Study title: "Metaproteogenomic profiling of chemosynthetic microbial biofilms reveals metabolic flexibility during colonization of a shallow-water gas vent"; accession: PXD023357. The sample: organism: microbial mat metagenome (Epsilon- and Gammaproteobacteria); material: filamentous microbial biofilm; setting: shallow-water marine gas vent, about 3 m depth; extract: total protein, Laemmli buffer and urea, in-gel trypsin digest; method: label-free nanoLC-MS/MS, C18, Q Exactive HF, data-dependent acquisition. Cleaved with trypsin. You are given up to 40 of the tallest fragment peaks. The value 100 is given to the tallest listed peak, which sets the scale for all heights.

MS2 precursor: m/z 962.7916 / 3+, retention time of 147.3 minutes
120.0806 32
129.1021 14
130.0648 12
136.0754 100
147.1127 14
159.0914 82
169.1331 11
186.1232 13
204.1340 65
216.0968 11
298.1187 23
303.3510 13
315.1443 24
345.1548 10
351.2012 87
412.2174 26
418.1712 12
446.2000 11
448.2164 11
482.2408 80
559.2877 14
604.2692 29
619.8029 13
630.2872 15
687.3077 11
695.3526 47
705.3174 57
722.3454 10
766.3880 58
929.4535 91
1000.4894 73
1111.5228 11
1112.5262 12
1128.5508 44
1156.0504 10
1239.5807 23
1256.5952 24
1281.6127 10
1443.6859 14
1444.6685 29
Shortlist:
1. GGYGTSVTPVSQFYWQQAYANVMFGK 0.90
Elemental formula: C134H188N32O38S
Theoretical neutral mass: 2885.3483 Da
Mass error: +1.6 ppm
Matched intensity: 90%
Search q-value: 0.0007
Observed mass: 2885.353 Da
What each peak is:
120.0806 32 imm(F)
129.1021 14 y1-H2O
130.0648 12 ?
136.0754 100 imm(Y)
147.1127 14 y1
159.0914 82 imm(W)
169.1331 11 ?
186.1232 13 y2-H2O
204.1340 65 y2
216.0968 11 int(SQ)
298.1187 23 ?
303.3510 13 ?
315.1443 24 int(WQ)
345.1548 10 ?
351.2012 87 y3
412.2174 26 int(PVSQ)
418.1712 12 b5-H2O
446.2000 11 ?
448.2164 11 int(YANV)
482.2408 80 y4
559.2877 14 int(PVSQF)
604.2692 29 b7-H2O
619.8029 13 ?
630.2872 15 ?
687.3077 11 ?
695.3526 47 y6
705.3174 57 b8-H2O
722.3454 10 int(PVSQFY)
766.3880 58 y7
929.4535 91 y8
1000.4894 73 y9
1111.5228 11 y10-NH3
1112.5262 12 y10-NH3 isotope
1128.5508 44 y10
1156.0504 10 ?
1239.5807 23 y11-NH3
1256.5952 24 y11
1281.6127 10 b13
1443.6859 14 parent 2+
1444.6685 29 b14